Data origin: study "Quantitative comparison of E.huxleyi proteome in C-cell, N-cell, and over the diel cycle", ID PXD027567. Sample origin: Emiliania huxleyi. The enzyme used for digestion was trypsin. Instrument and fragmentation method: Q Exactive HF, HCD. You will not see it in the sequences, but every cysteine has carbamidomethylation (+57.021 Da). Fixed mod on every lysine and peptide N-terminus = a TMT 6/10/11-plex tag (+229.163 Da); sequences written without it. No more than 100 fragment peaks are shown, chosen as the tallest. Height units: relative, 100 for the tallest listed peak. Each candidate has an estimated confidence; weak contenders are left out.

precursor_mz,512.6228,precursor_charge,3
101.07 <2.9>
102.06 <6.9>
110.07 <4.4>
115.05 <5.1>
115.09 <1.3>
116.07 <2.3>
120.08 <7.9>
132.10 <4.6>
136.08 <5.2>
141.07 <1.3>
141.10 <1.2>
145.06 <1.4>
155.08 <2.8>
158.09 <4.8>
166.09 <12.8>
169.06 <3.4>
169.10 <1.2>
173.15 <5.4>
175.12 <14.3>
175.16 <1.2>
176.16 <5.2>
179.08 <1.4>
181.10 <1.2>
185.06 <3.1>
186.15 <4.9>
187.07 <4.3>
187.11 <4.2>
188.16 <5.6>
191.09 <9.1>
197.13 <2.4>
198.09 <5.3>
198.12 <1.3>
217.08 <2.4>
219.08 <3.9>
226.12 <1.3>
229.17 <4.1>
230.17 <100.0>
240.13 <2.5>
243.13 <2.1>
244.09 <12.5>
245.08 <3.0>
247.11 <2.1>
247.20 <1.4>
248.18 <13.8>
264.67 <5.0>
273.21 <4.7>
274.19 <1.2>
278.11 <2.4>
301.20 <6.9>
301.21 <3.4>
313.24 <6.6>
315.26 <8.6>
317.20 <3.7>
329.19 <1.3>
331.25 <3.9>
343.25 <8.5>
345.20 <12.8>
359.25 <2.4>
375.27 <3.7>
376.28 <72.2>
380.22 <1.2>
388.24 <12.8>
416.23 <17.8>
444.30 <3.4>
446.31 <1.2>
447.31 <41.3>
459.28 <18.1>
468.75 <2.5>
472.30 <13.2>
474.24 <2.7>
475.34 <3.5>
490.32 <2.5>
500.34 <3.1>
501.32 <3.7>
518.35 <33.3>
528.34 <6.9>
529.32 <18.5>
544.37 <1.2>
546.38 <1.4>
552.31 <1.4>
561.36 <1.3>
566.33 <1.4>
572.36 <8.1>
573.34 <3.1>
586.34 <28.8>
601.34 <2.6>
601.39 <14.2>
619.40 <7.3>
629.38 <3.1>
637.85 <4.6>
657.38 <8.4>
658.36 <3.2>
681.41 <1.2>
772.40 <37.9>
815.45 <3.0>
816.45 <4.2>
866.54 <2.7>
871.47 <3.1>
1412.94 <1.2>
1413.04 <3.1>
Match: DALGADVM[Oxidation]AAK
Match probability: 99%
Mods: oxidation on M8
Calculated mass: 1534.8431 Da
Error: +2.3 ppm
Intensity explained: 56%
Cleavages seen: 10 of 10
Observed mass: 1534.847 Da
Residues whose order the peaks leave open: none
Annotated peaks: 376.28 y1, 447.31 y2, 518.35 y3, 345.20 b1, 416.23 b2, 529.32 b3, 586.34 b4, 657.38 b5, 772.40 b6, 871.47 b7, 359.25 y1-NH3, 500.34 y3-H2O, 601.39 y4-CH4SO, 317.20 a1, 388.24 a2, 501.32 a3, 629.38 a5, 244.09 internal GAD, 230.17 intact tag